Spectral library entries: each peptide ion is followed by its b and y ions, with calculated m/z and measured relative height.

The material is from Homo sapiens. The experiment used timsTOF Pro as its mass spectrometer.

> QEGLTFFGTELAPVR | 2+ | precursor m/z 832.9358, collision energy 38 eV
m_z 1407.763 i 15 ion y13
m_z 1237.658 i 13 ion y11
m_z 1136.610 i 41 ion y10
m_z 1110.510 i 8 ion b10
m_z 989.541 i 45 ion y9
m_z 880.420 i 76 ion b8
m_z 842.473 i 43 ion y8
m_z 785.452 i 44 ion y7
m_z 684.404 i 53 ion y6
m_z 555.361 i 47 ion y5
m_z 529.262 i 71 ion b5
m_z 371.240 i 100 ion y3
m_z 315.130 i 52 ion b3

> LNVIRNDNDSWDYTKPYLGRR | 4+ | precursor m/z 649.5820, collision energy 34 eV
m_z 885.932 i 91 ion y14 2+
m_z 771.397 i 75 ion y12 2+
m_z 761.442 i 69 ion y6
m_z 727.881 i 43 ion y11 2+
m_z 664.389 i 11 ion y5
m_z 634.841 i 59 ion y10 2+
m_z 571.283 i 48 ion b10 2+
m_z 495.796 i 94 ion y8 2+
m_z 381.224 i 35 ion y6 2+
m_z 327.203 i 100 ion b3

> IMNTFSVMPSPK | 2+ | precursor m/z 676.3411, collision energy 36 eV
m_z 1107.550 i 48 ion y10
m_z 993.507 i 43 ion y9
m_z 892.460 i 100 ion y8
m_z 745.391 i 39 ion y7
m_z 460.222 i 60 ion b4
m_z 428.250 i 67 ion y4
m_z 359.175 i 72 ion b3

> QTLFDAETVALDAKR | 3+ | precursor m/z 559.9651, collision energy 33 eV
m_z 1005.489 i 44 ion b9
m_z 1002.558 i 81 ion y9
m_z 873.515 i 50 ion y8
m_z 772.468 i 65 ion y7
m_z 676.330 i 33 ion b6
m_z 673.399 i 47 ion y6
m_z 668.349 i 100 ion y12 2+
m_z 602.362 i 67 ion y5
m_z 489.278 i 45 ion y4

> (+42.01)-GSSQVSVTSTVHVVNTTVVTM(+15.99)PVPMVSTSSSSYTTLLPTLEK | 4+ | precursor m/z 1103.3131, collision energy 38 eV
m_z 1443.740 i 46 ion y27 2+
m_z 1442.725 i 31 ion b28 2+
m_z 1342.692 i 100 ion y25 2+
m_z 1265.699 i 31 ion y11
m_z 1212.585 i 70 ion b12
m_z 1119.582 i 79 ion y21 2+
m_z 1075.527 i 95 ion b11

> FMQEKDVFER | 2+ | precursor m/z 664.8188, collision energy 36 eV
m_z 1181.562 i 67 ion y9
m_z 1050.521 i 51 ion y8
m_z 922.463 i 84 ion y7
m_z 793.420 i 84 ion y6
m_z 665.325 i 100 ion y5
m_z 550.298 i 93 ion y4
m_z 451.230 i 47 ion y3

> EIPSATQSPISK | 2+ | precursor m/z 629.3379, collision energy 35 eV
m_z 1015.542 i 39 ion y10
m_z 918.489 i 100 ion y9
m_z 831.457 i 46 ion y8
m_z 760.420 i 26 ion y7
m_z 659.372 i 91 ion y6
m_z 531.314 i 49 ion y5
m_z 498.256 i 85 ion b5
m_z 444.282 i 44 ion y4